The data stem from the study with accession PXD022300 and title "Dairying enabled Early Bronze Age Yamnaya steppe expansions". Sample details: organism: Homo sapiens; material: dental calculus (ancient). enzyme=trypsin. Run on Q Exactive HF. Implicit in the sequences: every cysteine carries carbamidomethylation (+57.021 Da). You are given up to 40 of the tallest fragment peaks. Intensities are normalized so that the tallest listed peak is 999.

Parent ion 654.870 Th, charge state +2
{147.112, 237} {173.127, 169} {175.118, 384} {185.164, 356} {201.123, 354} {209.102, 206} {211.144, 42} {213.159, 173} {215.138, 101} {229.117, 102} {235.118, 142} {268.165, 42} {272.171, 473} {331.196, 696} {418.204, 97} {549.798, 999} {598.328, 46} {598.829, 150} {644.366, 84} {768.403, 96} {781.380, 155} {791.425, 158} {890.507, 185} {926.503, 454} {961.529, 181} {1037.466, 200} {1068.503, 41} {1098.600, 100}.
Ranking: {"LPHAVFALEPSK": "confident, 99%"}
Bond coverage: 8 of 11
Assigned peaks: y1 at 147.112, internal HA at 209.102, b2 at 211.144, internal PH at 235.118, y3 at 331.196, y10²⁺ at 549.798, y11²⁺ at 598.328, y6 at 644.366, y7 at 791.425, y8 at 890.507, y9 at 961.529, y10 at 1098.600